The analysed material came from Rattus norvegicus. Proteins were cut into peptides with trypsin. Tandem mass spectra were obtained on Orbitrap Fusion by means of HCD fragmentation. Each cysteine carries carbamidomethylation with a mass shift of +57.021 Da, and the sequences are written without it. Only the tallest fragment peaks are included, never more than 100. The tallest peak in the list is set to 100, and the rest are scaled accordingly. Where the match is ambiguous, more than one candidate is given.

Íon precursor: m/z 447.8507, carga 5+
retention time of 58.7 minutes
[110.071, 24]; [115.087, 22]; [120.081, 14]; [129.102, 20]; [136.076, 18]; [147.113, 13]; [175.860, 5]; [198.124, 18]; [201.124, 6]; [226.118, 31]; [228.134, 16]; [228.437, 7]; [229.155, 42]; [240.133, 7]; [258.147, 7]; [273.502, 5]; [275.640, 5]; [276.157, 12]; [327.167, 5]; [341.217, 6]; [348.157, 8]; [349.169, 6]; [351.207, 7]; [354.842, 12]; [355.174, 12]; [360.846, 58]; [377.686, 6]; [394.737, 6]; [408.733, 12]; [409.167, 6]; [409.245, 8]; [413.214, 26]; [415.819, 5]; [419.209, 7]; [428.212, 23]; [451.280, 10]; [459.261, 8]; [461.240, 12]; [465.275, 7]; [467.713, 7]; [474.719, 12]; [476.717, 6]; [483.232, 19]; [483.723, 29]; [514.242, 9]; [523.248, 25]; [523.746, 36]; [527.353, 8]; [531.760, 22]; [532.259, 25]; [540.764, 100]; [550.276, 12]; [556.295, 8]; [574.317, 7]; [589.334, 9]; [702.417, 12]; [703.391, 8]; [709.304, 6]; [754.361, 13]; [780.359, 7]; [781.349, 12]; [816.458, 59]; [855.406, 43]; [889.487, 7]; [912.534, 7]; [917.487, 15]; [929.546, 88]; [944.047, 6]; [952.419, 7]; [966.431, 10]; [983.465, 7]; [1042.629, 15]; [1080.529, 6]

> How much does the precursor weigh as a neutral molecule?
Mass (neutral) 2234.217 Da, computed as (m/z − 1.00728) × 5.

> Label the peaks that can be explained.
147.113 [y1], 276.157 [y2], 413.214 [y3], 550.276 [y4], 275.640 [y4²⁺], 349.169 [y5²⁺], 754.361 [y6], 377.686 [y6²⁺], 855.406 [y7], 428.212 [y7²⁺], 983.465 [y8], 1080.529 [y9], 540.764 [y9²⁺], 360.846 [y9³⁺], 228.134 [b2], 341.217 [b3], 816.458 [b7], 408.733 [b7²⁺], 929.546 [b8], 465.275 [b8²⁺], 1042.629 [b9], 129.102 [y1-H2O], 258.147 [y2-H2O], 532.259 [y4-H2O], 419.209 [y7-H2O²⁺], 966.431 [y8-NH3], 483.232 [y8-H2O²⁺], 483.723 [y8-NH3²⁺], 531.760 [y9-H2O²⁺], 912.534 [b8-NH3], 198.124 [PQ-CO internal], 226.118 [PQ internal], 327.167 [PQT internal], 348.157 [PSY internal], 461.240 [PSYL internal], 110.071 [Imm-H], 120.081 [Imm-F], 136.076 [Imm-Y]

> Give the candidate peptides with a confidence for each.
1. INLKPSYLIIPQTGFHHEK, probability 99%

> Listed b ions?
b2, b3, b7, b8 and b9.

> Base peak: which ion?
m/z 540.764 represents y9²⁺, namely the last 9 residues (PQTGFHHEK), charge 2+.

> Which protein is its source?
Vacuolar protein sorting 13 homolog C (Vps13c, A0A8I5ZMR7), residues 668 to 686.

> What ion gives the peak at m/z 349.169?
m/z 349.169 is y5²⁺: the last 5 residues (FHHEK), charge 2+.